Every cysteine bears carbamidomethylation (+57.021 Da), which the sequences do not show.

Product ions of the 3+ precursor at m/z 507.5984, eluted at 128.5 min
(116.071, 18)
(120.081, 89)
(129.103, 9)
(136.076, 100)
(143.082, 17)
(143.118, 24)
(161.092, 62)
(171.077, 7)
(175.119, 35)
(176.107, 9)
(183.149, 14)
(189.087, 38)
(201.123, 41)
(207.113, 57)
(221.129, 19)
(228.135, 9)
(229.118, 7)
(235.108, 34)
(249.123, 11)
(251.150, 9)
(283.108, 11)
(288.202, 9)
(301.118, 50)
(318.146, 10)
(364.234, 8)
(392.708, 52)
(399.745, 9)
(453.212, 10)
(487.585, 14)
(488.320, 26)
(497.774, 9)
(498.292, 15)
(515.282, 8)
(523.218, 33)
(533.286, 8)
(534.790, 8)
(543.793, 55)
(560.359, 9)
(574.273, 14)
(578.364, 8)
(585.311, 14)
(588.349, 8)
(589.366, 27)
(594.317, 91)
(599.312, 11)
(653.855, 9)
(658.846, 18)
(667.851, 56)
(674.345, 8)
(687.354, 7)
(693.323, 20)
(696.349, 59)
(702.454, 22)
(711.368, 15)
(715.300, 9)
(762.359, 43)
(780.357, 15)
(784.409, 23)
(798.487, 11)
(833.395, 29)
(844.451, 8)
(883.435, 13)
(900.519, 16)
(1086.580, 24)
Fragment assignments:
- y4, 523.218
- y6, 693.323
- y7, 780.357
- b2, 251.150
- b3, 364.234
- b5, 578.364
- y1-H2O, 129.103
- b5-H2O, 560.359
- Y immonium, 136.076
Matches: {"IHLLTYSGISCEK": "99%"}
Modified residues: only the fixed ones
Chemical formula: C67H109N17O21S
Error: +1.9 ppm
Bond coverage: 6 of 12
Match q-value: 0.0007
Measured neutral mass: 1519.773 Da
Order not shown by the fragments: I1-H2, L4-T5, G8-I9, S10-K13

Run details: Sample details: organism: Synechococcus; treatment: cyanophage infection. Protease for the digest: trypsin. MS2 spectra: HCD, acquired on Q Exactive.